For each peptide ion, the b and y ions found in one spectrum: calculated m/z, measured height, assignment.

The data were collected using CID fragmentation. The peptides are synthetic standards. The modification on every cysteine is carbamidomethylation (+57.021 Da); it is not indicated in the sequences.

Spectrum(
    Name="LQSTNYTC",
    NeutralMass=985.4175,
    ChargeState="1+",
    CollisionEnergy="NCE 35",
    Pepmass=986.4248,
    peaks={280.096: (0.110, "y2"), 329.182: (0.030, "b3"), 430.230: (0.140, "b4"), 443.159: (0.040, "y3"), 544.273: (0.330, "b5"), 557.202: (0.140, "y4"), 658.250: (0.110, "y5"), 707.336: (0.850, "b6"), 745.282: (1.000, "y6"), 808.384: (0.680, "b7"), 873.341: (0.040, "y7")}
)

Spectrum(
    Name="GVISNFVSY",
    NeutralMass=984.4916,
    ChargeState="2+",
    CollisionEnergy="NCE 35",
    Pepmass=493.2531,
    peaks={157.097: (0.038, "b2"), 182.081: (0.827, "y1"), 269.113: (0.692, "y2"), 270.181: (0.173, "b3"), 368.182: (0.327, "y3"), 471.256: (1.000, "b5"), 515.250: (0.346, "y4"), 618.325: (0.289, "b6"), 629.293: (0.115, "y5"), 716.325: (0.269, "y6"), 717.393: (0.423, "b7"), 804.425: (0.654, "b8"), 829.409: (0.077, "y7")}
)

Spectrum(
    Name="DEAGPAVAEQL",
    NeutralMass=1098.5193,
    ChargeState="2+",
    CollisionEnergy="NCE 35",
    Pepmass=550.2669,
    peaks={245.077: (0.030, "b2"), 260.160: (0.060, "y2"), 316.114: (0.030, "b3"), 373.135: (0.020, "b4"), 389.203: (0.080, "y3"), 460.240: (0.870, "y4"), 470.188: (0.020, "b5"), 541.225: (0.150, "b6"), 559.309: (0.040, "y5"), 640.294: (1.000, "b7"), 711.331: (0.120, "b8"), 727.398: (0.030, "y7"), 784.420: (0.060, "y8"), 840.373: (0.050, "b9"), 855.457: (0.020, "y9"), 968.432: (0.060, "b10")}
)

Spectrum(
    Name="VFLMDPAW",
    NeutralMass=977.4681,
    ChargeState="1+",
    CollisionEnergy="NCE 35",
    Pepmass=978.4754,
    peaks={360.228: (0.080, "b3"), 373.187: (0.640, "y3"), 488.214: (0.240, "y4"), 491.269: (0.040, "b4"), 606.296: (0.340, "b5"), 619.254: (0.120, "y5"), 703.348: (0.050, "b6"), 732.339: (0.160, "y6"), 774.385: (1.000, "b7")}
)

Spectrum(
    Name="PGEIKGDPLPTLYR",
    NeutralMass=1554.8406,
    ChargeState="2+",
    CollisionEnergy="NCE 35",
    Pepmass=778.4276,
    peaks={284.124: (0.110, "b3"), 338.182: (0.010, "y2"), 397.208: (0.130, "b4"), 525.303: (0.080, "b5"), 552.314: (0.010, "y4"), 580.327: (0.040, "y10 2+"), 582.325: (0.030, "b6"), 636.869: (0.090, "y11 2+"), 649.367: (0.120, "y5"), 697.352: (0.430, "b7"), 701.390: (0.020, "y12 2+"), 729.901: (0.020, "y13 2+"), 762.451: (0.020, "y6"), 859.504: (1.000, "y7"), 907.488: (0.070, "b9"), 974.531: (0.070, "y8"), 1031.552: (0.390, "y9"), 1159.647: (0.140, "y10"), 1218.673: (0.010, "b12"), 1272.731: (0.030, "y11"), 1381.736: (0.020, "b13")}
)

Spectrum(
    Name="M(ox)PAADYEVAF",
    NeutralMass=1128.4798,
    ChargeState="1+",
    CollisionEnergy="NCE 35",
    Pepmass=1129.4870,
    peaks={387.170: (0.040, "b4"), 502.197: (0.090, "b5"), 665.260: (0.110, "b6"), 794.303: (0.380, "b7"), 814.362: (0.030, "y7"), 885.399: (0.020, "y8"), 893.371: (1.000, "b8"), 964.408: (0.930, "b9"), 982.452: (0.020, "y9")}
)

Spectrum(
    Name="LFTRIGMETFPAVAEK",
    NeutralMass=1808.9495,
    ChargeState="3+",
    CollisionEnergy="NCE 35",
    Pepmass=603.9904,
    peaks={259.658: (0.010, "b4 2+"), 261.160: (0.090, "b2"), 276.155: (0.020, "y2"), 307.679: (0.140, "y6 2+"), 344.711: (0.030, "b6 2+"), 347.193: (0.030, "y3"), 362.207: (0.020, "b3"), 381.213: (0.070, "y7 2+"), 410.231: (0.040, "b7 2+"), 431.737: (0.020, "y8 2+"), 446.261: (0.040, "y4"), 474.752: (0.110, "b8 2+"), 496.258: (0.020, "y9 2+"), 517.298: (0.160, "y5"), 518.309: (0.070, "b4"), 525.276: (0.220, "b9 2+"), 561.779: (0.080, "y10 2+"), 590.289: (1.000, "y11 2+"), 598.810: (0.080, "b10 2+"), 614.351: (0.850, "y6"), 631.393: (0.020, "b5"), 646.831: (0.020, "y12 2+"), 647.337: (0.100, "b11 2+"), 682.855: (0.030, "b12 2+"), 688.414: (0.070, "b6"), 724.882: (0.050, "y13 2+"), 732.389: (0.040, "b13 2+"), 761.419: (0.150, "y7"), 775.406: (0.700, "y14 2+"), 819.455: (0.070, "b7"), 832.429: (0.060, "b15 2+"), 848.940: (0.180, "y15 2+"), 862.467: (0.190, "y8"), 948.497: (0.050, "b8"), 991.509: (0.020, "y9"), 1049.545: (0.070, "b9"), 1179.571: (0.010, "y11"), 1196.613: (0.040, "b10")}
)

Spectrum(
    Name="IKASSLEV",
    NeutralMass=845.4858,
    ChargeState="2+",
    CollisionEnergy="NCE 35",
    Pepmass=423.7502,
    peaks={242.186: (0.230, "b2"), 247.129: (0.110, "y2"), 313.223: (0.020, "b3"), 360.213: (0.030, "y3"), 365.211: (0.440, "b7 2+"), 367.208: (0.360, "y7 2+"), 400.255: (0.190, "b4"), 447.245: (0.060, "y4"), 487.287: (0.040, "b5"), 534.277: (0.020, "y5"), 600.372: (0.300, "b6"), 605.314: (0.370, "y6"), 729.414: (1.000, "b7"), 733.409: (0.090, "y7")}
)

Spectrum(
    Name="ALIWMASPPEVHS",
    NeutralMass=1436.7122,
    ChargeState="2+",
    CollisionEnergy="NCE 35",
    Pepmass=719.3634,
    peaks={298.213: (0.040, "b3"), 342.177: (0.010, "y3"), 484.292: (0.080, "b4"), 568.273: (0.060, "y5"), 570.761: (0.110, "y10 2+"), 615.332: (0.200, "b5"), 627.303: (0.090, "y11 2+"), 665.325: (1.000, "y6"), 666.842: (0.550, "b12 2+"), 683.845: (0.060, "y12 2+"), 686.369: (0.310, "b6"), 752.357: (0.470, "y7"), 773.401: (0.490, "b7"), 823.394: (0.340, "y8"), 870.454: (0.010, "b8"), 954.435: (0.190, "y9"), 1096.550: (0.020, "b10"), 1140.514: (0.130, "y10"), 1195.618: (0.020, "b11")}
)

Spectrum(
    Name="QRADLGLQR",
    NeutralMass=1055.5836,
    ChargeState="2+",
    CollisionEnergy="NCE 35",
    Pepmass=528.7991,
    peaks={175.119: (0.160, "y1"), 285.167: (0.050, "b2"), 303.178: (0.050, "y2"), 351.201: (0.020, "y6 2+"), 356.204: (0.030, "b3"), 377.714: (0.040, "b7 2+"), 386.719: (0.060, "y7 2+"), 416.262: (0.090, "y3"), 441.743: (0.020, "b8 2+"), 464.770: (0.060, "y8 2+"), 471.231: (0.850, "b4"), 473.283: (0.150, "y4"), 584.315: (0.040, "b5"), 586.367: (1.000, "y5"), 641.337: (0.070, "b6"), 701.394: (0.070, "y6"), 754.421: (0.120, "b7"), 772.431: (0.190, "y7"), 882.479: (0.150, "b8")}
)